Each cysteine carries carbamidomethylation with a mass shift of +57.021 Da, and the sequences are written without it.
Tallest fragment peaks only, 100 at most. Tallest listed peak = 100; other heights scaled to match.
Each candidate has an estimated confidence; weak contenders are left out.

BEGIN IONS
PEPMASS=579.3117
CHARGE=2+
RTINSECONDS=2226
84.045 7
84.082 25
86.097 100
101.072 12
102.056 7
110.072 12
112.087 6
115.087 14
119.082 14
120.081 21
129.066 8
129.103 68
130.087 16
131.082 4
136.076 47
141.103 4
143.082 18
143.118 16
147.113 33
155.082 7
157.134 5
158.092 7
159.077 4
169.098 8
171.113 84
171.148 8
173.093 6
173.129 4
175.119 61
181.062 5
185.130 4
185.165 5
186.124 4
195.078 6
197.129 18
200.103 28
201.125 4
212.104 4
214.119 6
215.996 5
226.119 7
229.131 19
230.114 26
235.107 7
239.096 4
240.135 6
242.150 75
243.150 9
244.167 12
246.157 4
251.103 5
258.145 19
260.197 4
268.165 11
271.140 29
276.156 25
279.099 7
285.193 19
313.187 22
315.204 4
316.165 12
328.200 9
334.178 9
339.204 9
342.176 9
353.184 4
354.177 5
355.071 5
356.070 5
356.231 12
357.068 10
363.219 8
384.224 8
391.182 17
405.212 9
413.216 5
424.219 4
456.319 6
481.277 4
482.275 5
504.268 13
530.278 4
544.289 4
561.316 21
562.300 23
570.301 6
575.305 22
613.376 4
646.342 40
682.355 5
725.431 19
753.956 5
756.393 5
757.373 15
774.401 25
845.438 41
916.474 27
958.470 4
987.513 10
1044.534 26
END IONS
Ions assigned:
86.097: Imm-L/I
171.113: b2
242.150: b3
129.103: y1-H2O
845.438: y8
646.342: y6
147.113: y1
271.140: internal AAQ
200.103: internal AQ
916.474: y9
1044.534: y11
774.401: y7
276.156: y2
84.082: Imm-K-NH3
313.187: b4
575.305: y5
285.193: a4
258.145: y2-H2O
143.082: internal AA
391.182: y3
143.118: a2
130.087: y1-NH3
757.373: y7-NH3
115.087: internal AA-CO
504.268: y4
101.072: Imm-Q
356.231: a5
987.513: y10
342.176: internal AAAQ
384.224: b5
129.066: internal GA
84.045: Imm-E-H2O
102.056: Imm-E
214.119: internal AAA
157.134: internal AL-CO
756.393: y7-H2O
185.130: internal AL
First choice: LGAAAQAALDEK 0.99
Chemical formula: C49H84N14O18; Protein: Uncharacterized protein (Esi_0232_0045, D7FSF0); Residues: 172-183; Species: Ectocarpus siliculosus; Neutral mass: 1156.609 Da; Order not shown by the fragments: none

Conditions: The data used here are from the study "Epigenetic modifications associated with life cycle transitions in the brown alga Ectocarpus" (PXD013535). Material from Ectocarpus siliculosus was analysed. The protease here was trypsin. Fragmentation by HCD; spectra measured on Q Exactive HF-X.